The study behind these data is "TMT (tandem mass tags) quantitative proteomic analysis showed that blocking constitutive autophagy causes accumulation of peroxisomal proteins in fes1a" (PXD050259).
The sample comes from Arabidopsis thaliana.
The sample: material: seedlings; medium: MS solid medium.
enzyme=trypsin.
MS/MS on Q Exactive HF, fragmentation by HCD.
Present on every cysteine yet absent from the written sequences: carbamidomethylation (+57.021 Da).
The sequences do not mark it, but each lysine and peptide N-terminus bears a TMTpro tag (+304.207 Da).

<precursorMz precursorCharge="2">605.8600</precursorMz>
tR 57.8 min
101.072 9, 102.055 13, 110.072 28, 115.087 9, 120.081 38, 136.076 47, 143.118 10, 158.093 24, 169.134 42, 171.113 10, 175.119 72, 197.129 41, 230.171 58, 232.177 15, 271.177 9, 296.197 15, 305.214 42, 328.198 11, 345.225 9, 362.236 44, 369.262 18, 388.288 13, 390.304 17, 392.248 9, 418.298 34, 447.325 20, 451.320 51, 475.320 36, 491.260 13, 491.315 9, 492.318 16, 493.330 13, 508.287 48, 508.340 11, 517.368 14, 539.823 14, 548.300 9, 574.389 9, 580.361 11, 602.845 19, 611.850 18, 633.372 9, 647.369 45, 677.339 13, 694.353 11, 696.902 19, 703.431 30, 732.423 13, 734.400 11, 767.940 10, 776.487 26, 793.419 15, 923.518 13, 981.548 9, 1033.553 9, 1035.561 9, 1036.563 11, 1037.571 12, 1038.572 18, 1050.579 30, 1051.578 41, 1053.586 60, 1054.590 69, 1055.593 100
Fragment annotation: 102.055 [imm(E)], 136.076 [imm(Y)], 158.093 [y1-NH3], 175.119 [y1], 271.177 [y2-NH3], 305.214 [whole tag], 328.198 [y3-NH3], 345.225 [y3], 390.304 [a1], 418.298 [b1], 491.260 [y4-NH3], 508.287 [y4], 517.368 [b2], 574.389 [b3], 694.353 [y6], 703.431 [b4], 793.419 [y7], 923.518 [b6]
Sequence: LVGEYGLR
Conf.: 0.99
Modifications: only the fixed ones
Calculated monoisotopic mass: 1209.7042 Da
Error: +1.0 ppm
Bond coverage: 7 of 7
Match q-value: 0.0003
Precursor neutral mass: 1209.705 Da
Order taken from the database: none